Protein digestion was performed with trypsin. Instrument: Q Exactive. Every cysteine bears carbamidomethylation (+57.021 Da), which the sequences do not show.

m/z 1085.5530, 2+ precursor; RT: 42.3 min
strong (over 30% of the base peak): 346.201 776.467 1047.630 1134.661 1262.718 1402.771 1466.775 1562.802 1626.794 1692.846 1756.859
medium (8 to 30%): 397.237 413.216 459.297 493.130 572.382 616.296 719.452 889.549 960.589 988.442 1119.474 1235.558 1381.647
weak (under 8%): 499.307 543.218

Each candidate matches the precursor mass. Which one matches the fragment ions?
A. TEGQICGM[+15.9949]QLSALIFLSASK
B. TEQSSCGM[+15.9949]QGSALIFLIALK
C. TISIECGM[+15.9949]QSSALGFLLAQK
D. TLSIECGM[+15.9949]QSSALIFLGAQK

Option C: TISIECGM[+15.9949]QSSALGFLLAQK. A count of matched b and y ions gives 0 for A, 0 for B, 11 for C and 8 for D.

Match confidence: very high
Labelled peaks: y4+ 459.297; y5+ +L 572.382; y6+ +F 719.452; y7+ +G 776.467; y8+ +L 889.549; y9+ +A 960.589; y10+ +S 1047.630; y11+ +S 1134.661; y12+ +Q 1262.718; y14+ +GM[+15.9949] 1466.775; y15+ +C 1626.794; y14-CH4SO+ 1402.771; y15-CH4SO+ 1562.802